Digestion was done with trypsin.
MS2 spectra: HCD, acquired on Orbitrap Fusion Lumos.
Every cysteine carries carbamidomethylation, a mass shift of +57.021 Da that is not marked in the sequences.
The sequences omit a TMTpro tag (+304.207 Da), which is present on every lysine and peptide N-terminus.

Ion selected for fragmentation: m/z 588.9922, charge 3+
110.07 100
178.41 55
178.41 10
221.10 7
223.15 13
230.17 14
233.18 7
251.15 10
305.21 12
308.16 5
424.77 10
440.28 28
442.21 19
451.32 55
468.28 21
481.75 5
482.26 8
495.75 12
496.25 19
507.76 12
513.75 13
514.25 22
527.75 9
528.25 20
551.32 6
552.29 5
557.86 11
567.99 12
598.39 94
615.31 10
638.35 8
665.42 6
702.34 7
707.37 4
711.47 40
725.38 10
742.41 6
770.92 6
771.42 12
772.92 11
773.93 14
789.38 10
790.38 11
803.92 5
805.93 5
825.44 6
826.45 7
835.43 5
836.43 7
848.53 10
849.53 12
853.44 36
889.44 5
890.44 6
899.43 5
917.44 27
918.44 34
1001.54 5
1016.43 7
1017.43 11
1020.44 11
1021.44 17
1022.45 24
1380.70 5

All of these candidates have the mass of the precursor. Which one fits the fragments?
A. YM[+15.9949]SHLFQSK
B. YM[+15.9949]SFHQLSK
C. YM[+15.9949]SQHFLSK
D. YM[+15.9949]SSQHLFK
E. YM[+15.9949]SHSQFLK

Candidate D, YM[+15.9949]SSQHLFK.

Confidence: 0.99
Annotated peaks: {"110.07": "imm H", "223.15": "HL-28 internal", "251.15": "HL internal", "305.21": "intact tag", "424.77": "y4^2", "440.28": "a1", "451.32": "y1", "468.28": "b1", "527.75": "b6^2", "551.32": "b2-64", "598.39": "y2", "615.31": "b2", "638.35": "b3-64", "702.34": "b3", "711.47": "y3", "725.38": "b4-64", "789.38": "b4", "848.53": "y4", "853.44": "b5-64", "889.44": "a5", "899.43": "b5-18", "917.44": "b5"}